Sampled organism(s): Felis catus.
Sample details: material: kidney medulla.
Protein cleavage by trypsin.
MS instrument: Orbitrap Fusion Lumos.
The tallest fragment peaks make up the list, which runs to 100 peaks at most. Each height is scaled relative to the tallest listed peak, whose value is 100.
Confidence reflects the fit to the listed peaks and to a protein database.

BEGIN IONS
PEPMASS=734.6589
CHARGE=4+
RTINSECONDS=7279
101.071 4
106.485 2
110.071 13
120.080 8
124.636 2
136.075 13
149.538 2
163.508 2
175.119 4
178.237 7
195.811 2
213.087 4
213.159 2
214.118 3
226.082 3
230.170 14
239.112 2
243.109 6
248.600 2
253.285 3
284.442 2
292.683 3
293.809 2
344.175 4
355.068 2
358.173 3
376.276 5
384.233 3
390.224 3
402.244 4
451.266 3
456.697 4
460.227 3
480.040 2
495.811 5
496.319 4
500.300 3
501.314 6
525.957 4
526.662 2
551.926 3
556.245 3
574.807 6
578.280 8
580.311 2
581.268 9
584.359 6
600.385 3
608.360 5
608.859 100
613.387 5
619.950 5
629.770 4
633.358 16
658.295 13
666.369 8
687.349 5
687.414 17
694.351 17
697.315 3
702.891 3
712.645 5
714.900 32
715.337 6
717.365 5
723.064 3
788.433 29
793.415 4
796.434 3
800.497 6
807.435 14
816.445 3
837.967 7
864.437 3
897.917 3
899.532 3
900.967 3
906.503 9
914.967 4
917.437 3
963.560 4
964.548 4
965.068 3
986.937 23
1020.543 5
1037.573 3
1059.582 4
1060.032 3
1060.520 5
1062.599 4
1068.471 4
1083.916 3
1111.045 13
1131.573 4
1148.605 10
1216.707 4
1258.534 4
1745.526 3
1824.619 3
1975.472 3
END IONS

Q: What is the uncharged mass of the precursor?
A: Multiplying (m/z − 1.00728) by 4 gives a neutral mass of 2934.606 Da.

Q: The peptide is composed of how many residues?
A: Peptide length = 21 residues.

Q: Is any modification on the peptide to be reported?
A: Yes, the peptide is modified: a TMT 6/10/11-plex tag on K18, carbamidomethylation on C20 and a TMT 6/10/11-plex tag on K21.

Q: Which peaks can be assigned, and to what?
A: y1 = 376.276 | y3 = 633.358 | y4++ = 495.811 | y6 = 1216.707 | y6++ = 608.859 | y7++ = 666.369 | y8++ = 714.900 | y9++ = 788.433 | y9+++ = 525.957 | y10++ = 837.967 | b5 = 581.268 | b6 = 694.351 | b7 = 807.435 | b8 = 906.503 | b9 = 1020.543 | b10 = 1148.605 | b10++ = 574.807 | b10-NH3 = 1131.573 | int PD = 213.087 | int IV = 213.159 | int VN = 214.118 | int TH = 239.112 | int NQ = 243.109 | int PEK(tmt) = 584.359 | int PDPEK(tmt) = 796.434 | imm(Q) = 101.071 | imm(H) = 110.071 | imm(F) = 120.080 | cleaved tag = 230.170

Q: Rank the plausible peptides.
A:
1. IDTHNIIVNQLVFPDPEK(tmt)PC(cam)K(tmt) - confident